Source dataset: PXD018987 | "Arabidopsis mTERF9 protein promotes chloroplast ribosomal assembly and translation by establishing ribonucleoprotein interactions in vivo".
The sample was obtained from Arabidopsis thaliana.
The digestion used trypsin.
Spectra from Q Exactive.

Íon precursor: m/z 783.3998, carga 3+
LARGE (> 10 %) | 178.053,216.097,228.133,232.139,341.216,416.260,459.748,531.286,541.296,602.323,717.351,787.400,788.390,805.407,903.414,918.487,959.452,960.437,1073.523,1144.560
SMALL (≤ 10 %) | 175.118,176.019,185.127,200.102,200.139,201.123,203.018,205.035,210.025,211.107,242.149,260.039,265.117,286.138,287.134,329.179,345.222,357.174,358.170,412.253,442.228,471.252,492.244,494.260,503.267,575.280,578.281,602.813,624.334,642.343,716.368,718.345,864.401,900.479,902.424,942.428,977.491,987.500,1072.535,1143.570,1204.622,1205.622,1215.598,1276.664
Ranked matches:
* VQLAETYLSQAALGDAN[+0.9840]ADAIGR	98%
PTMs: deamidation on N17
Precursor mass error: +5.1 ppm
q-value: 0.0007
Observed mass: 2347.178 Da
Matched peaks:
* 960.437 = y10
* 228.133 = b2
* 788.390 = y8
* 1073.523 = y11
* 602.323 = y6
* 416.260 = y4
* 717.351 = y7
* 903.414 = y9
* 1144.560 = y12
* 232.139 = y2
* 805.407 = b7
* 787.400 = b7-H2O
* 216.097 = internal-SQ
* 531.286 = y5
* 341.216 = b3
* 918.487 = b8
* 541.296 = b5
* 1215.598 = y13
* 211.107 = b2-NH3
* 287.134 = internal-SQA
* 642.343 = b6
* 412.253 = b4
* 345.222 = y3
* 175.118 = y1
* 942.428 = y10-H2O
* 286.138 = internal-LGD
* 624.334 = b6-H2O
* 185.127 = internal-LA
* 358.170 = internal-SQAA
* 242.149 = internal-QL
* 900.479 = b8-H2O
* 1205.622 = b11 iso1
* 357.174 = internal-ALGD
* 200.139 = a2
* 200.102 = internal-QA
* 265.117 = internal-TY
* 329.179 = internal-LSQ
* 442.228 = internal-QLAE
* 1204.622 = b11
* 492.244 = internal-YLSQ
* 201.123 = internal-LS
* 987.500 = b9-H2O